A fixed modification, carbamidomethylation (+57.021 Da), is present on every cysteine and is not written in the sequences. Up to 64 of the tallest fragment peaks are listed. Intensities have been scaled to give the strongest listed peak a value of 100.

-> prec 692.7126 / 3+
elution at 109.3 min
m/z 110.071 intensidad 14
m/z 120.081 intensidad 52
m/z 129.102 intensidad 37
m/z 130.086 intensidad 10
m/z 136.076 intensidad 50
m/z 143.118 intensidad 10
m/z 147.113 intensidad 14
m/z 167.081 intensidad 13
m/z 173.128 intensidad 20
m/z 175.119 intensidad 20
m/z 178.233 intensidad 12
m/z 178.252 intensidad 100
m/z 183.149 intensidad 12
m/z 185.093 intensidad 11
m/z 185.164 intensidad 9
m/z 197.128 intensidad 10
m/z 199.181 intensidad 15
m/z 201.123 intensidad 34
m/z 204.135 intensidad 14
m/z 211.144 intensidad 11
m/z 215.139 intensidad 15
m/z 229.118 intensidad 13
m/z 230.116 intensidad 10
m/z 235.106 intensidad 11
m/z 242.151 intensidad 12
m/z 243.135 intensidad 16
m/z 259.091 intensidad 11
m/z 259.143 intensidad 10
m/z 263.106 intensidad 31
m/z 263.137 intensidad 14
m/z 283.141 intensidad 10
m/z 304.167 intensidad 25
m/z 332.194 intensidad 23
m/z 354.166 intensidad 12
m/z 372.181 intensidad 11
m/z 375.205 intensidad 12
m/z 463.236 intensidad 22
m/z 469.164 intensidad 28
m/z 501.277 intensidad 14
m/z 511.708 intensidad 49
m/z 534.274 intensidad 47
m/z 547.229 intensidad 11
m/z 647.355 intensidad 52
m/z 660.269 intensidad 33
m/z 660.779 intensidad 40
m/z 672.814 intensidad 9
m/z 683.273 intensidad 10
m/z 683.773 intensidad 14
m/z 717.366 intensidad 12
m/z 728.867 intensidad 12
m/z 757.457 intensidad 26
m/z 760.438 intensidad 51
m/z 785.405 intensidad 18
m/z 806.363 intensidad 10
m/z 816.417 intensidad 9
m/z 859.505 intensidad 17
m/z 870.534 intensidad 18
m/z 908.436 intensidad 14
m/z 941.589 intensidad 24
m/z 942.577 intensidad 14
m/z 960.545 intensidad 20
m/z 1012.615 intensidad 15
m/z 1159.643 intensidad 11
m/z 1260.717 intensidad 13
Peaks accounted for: imm F at 120.081, y7 at 647.355, y8 at 760.438, y6 at 534.274, a2 at 129.102, b3 at 304.167, y4 at 332.194, y5 at 463.236, y10 at 960.545, y9 at 859.505, y2 at 204.135, y1 at 147.113, y14 at 1260.717, b4 at 375.205, b8 at 717.366, y13 at 1159.643, internal TGA at 230.116, y1-NH3 at 130.086, b9 at 816.417
Proposed peptide: GVFAGGDIVTGAATVILAMGAGK - 99%
Modified residues: none | Error: +3.6 ppm | Cleavages seen: 14 of 22 | Stretches of unproven order: G1-F3, G5-I8, G11-A13, G20-A21

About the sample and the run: The sample was prepared from Moorella thermoacetica ATCC 39073. Proteins extracted with 1% SDS and 8 M urea, sonicated, trypsin digested, C18 spin column cleanup; EASY-nano-LC 1200 coupled to Orbitrap Fusion Lumos, DDA, label-free. Sample details: strain: ATCC 39073. Peptides were generated by digestion with trypsin. Measured on Orbitrap Fusion Lumos (HCD).